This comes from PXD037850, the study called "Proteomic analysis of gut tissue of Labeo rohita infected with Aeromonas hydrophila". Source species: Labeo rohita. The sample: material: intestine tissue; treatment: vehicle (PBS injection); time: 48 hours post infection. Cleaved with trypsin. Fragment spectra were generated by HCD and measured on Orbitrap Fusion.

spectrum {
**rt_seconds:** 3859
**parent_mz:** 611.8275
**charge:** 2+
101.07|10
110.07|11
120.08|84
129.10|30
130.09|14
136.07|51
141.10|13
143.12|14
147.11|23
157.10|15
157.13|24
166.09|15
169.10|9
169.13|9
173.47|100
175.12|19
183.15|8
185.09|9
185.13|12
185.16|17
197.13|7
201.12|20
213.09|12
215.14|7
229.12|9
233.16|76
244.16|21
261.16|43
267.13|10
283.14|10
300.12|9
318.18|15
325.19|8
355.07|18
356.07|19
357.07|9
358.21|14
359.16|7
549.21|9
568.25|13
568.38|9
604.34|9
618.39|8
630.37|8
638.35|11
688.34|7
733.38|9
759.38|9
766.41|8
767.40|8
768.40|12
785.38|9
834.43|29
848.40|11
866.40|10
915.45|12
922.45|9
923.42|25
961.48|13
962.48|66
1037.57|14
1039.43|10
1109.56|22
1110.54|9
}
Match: IFGATEFVNPK
Confidence: 0.99
Modifications: none
Elemental formula: C58H87N13O16
Theoretical neutral mass: 1221.6394 Da
Share of listed intensity explained: 40%
Bonds covered: 9 of 10
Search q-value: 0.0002
Organism: Labeo rohita
Measured neutral mass: 1221.640 Da
Order taken from the database: F7-V8
Peak annotations:
  120.08 immonium F
  129.10 y(1)-H2O+
  130.09 y(1)-NH3+
  147.11 y(1)+
  233.16 a(2)+
  244.16 y(2)+
  261.16 b(2)+
  318.18 b(3)+
  358.21 y(3)+
  604.34 y(5)+
  733.38 y(6)+
  834.43 y(7)+
  961.48 b(9)-H2O+
  962.48 y(9)+
  1109.56 y(10)+